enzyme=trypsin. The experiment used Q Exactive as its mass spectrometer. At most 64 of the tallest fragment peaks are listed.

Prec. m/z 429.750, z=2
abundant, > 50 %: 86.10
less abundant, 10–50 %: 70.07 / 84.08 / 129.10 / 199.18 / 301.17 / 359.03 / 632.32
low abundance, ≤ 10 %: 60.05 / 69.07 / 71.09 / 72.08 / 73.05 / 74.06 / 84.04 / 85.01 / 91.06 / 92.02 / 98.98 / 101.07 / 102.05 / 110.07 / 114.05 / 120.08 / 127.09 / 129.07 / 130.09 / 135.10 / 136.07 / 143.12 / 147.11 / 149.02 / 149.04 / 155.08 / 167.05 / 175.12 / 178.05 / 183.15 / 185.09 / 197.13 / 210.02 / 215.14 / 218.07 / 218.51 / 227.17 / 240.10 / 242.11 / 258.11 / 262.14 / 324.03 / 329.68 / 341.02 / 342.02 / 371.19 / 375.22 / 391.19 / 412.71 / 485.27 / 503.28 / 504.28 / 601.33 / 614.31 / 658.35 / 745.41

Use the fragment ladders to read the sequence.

The neutral mass calculated from the precursor m/z 429.750 and charge 2+ is 857.485 Da.

y ions in order from the C-terminus, measured from water plus a proton (19.018):
y1 147.11: +128.09 = K
y2 262.14: +115.03 = D
y3 375.22: +113.08 = L/I
y4 503.28: +128.06 = Q
y5 632.32: +129.04 = E
y6 745.41: +113.09 = L/I
From the last y ion to the whole peptide (MH+): 113.08 = L/I

The matched peptide is ILEQIDK, calculated mass 857.486 Da. The ladders do not distinguish L from I.

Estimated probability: 99%
Peaks accounted for: 84.04: imm E-18, 84.08: imm K-17, 86.10: imm L/I, 101.07: imm Q, 102.05: imm E, 129.10: y1-18, 130.09: y1-17, 147.11: y1, 199.18: a2, 227.17: b2, 240.10: internal EQ-18, 258.11: internal EQ, 262.14: y2, 371.19: internal LEQ, 375.22: y3, 485.27: y4-18, 503.28: y4, 614.31: y5-18, 632.32: y5, 745.41: y6